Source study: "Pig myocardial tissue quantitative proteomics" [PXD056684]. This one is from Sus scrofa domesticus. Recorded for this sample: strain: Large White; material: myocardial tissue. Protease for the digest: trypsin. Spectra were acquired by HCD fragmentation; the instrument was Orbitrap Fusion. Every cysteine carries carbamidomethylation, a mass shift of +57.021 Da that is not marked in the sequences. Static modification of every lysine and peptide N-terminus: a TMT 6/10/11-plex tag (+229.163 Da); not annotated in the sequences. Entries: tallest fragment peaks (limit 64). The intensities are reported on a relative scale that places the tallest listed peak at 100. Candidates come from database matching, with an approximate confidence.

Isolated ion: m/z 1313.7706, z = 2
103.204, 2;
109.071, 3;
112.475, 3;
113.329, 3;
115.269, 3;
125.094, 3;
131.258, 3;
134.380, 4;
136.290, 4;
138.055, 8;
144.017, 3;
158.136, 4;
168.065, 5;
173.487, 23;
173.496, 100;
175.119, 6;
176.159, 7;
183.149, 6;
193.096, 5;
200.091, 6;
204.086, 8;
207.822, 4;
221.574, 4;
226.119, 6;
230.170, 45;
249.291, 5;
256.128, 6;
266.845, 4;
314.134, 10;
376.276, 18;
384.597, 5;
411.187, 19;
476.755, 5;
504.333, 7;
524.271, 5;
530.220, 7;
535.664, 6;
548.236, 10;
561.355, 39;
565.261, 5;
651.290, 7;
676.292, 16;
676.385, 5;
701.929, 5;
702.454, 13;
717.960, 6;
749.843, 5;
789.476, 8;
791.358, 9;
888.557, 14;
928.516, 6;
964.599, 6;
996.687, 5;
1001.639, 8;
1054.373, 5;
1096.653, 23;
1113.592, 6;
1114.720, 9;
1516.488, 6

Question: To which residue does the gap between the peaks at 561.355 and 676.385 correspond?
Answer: The two peaks differ by 115.030; this matches aspartate (D), residue mass 115.027.

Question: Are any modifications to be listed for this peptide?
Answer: Negative.

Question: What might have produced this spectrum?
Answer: KDSVLLTWEPPIIDGGAK (confident)

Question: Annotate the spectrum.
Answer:
230.17 → cleaved tag
376.28 → y1
504.33 → y3
561.36 → y4
676.39 → y5
702.45 → b2
888.56 → b4
1001.64 → b5
1096.65 → y9
1114.72 → b6

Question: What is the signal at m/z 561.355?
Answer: The ion y4 accounts for m/z 561.355: the last 4 residues (GGAK), charge 1+.

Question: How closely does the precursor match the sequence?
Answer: By calculation the m/z is 1313.7748, which means an error of -3.2 ppm.

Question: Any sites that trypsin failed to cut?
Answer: The missed-cleavage count is 1, with no cut after K1.